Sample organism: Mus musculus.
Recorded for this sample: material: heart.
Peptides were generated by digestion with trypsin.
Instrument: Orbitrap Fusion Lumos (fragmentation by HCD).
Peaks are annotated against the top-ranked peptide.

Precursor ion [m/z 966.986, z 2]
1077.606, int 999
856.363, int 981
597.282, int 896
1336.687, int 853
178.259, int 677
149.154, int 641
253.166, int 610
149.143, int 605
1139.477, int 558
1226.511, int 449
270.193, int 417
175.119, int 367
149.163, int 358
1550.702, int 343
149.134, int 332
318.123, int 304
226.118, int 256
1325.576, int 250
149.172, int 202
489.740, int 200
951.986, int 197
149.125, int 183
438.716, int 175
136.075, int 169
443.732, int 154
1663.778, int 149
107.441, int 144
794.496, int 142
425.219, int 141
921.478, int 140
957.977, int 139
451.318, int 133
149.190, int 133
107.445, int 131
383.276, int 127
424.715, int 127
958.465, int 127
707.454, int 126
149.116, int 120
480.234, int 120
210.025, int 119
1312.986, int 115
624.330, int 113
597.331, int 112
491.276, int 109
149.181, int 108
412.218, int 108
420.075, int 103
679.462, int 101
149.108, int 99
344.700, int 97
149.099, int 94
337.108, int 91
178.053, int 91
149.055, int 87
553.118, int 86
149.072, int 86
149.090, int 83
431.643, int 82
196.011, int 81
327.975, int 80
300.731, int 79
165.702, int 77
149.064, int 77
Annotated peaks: y1 at 175.119; y4 at 597.282; y7 at 856.363; y10 at 1139.477; y11 at 1226.511; y12 at 1325.576; y14 at 1550.702; y15 at 1663.778; b2 at 270.193; b3 at 383.276; b6 at 707.454; b7 at 794.496; b10 at 1077.606; b13 at 1336.687; y2-NH3 at 318.123; b2-NH3 at 253.166; a6 at 679.462; p-H2O++ at 957.977; p-NH3++ at 958.465; PQ internal at 226.118; PQVS internal at 412.218; imm(Y) at 136.075
Ranked matches:
- LRLPQVSPADSGDYVC[Carbamidomethyl]R (prob. 99%)
Modified residues: carbamidomethylation on C16
Share of listed intensity explained: 55%
Cleavages seen: 8 of 16
Order not shown by the fragments: L1-R2, P4-Q5, P8-D10, S11-D13, Y14-C16